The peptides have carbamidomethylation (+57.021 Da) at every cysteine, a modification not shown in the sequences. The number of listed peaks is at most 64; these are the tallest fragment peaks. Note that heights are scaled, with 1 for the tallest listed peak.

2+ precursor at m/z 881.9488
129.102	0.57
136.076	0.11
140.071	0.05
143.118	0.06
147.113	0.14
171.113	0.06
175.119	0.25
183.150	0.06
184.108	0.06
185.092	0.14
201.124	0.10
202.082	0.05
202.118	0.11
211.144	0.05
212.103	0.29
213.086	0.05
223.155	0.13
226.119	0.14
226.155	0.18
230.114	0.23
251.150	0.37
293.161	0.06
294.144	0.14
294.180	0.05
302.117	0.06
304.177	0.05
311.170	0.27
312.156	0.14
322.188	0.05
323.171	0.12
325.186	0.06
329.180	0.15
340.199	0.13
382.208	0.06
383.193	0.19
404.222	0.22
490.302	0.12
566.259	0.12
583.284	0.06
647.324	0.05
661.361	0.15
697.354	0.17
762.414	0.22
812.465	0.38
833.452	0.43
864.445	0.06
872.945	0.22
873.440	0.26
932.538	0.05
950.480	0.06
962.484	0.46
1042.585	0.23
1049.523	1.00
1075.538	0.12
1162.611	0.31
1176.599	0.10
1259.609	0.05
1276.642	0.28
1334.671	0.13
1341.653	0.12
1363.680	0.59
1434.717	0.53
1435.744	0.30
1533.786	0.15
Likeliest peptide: QTVASNLSEATSAVSAAR - 99%
Modified residues: none
Chemical formula: C71H123N23O29
Share of listed intensity explained: 62%
Bond coverage: 12 of 17
Protein's organism: Dreissena polymorpha
Observed mass: 1761.883 Da
Matched peaks:
129.102	0.57 <?>
136.076	0.11 <?>
140.071	0.05 <?>
143.118	0.06 <int(VA-28)>
147.113	0.14 <?>
171.113	0.06 <int(VA)>
175.119	0.25 <y1>
183.150	0.06 <?>
184.108	0.06 <?>
185.092	0.14 <?>
201.124	0.10 <int(TV)>
202.082	0.05 <int(SN)>
202.118	0.11 <a2>
211.144	0.05 <?>
212.103	0.29 <b2-18>
213.086	0.05 <b2-17>
223.155	0.13 <?>
226.119	0.14 <?>
226.155	0.18 <?>
230.114	0.23 <b2>
251.150	0.37 <?>
293.161	0.06 <?>
294.144	0.14 <?>
294.180	0.05 <?>
302.117	0.06 <?>
304.177	0.05 <?>
311.170	0.27 <b3-18>
312.156	0.14 <b3-17>
322.188	0.05 <?>
323.171	0.12 <?>
325.186	0.06 <?>
329.180	0.15 <b3>
340.199	0.13 <?>
382.208	0.06 <b4-18>
383.193	0.19 <b4-17>
404.222	0.22 <y4>
490.302	0.12 <?>
566.259	0.12 <?>
583.284	0.06 <b6-18>
647.324	0.05 <?>
661.361	0.15 <y7>
697.354	0.17 <b7-17>
762.414	0.22 <y8>
812.465	0.38 <?>
833.452	0.43 <y9>
864.445	0.06 <?>
872.945	0.22 <precursor-18(2+)>
873.440	0.26 <precursor-17(2+)>
932.538	0.05 <?>
950.480	0.06 <?>
962.484	0.46 <y10>
1042.585	0.23 <?>
1049.523	1.00 <y11>
1075.538	0.12 <?>
1162.611	0.31 <y12>
1176.599	0.10 <?>
1259.609	0.05 <y13-17>
1276.642	0.28 <y13>
1334.671	0.13 <?>
1341.653	0.12 <b14-18>
1363.680	0.59 <y14>
1434.717	0.53 <y15>
1435.744	0.30 <?>
1533.786	0.15 <y16>

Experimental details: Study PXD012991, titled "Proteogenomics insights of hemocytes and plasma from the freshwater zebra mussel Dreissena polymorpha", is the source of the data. Sample source (organism): Dreissena polymorpha. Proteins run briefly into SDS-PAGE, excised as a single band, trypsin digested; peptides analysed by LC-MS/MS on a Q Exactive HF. For digestion, trypsin was used.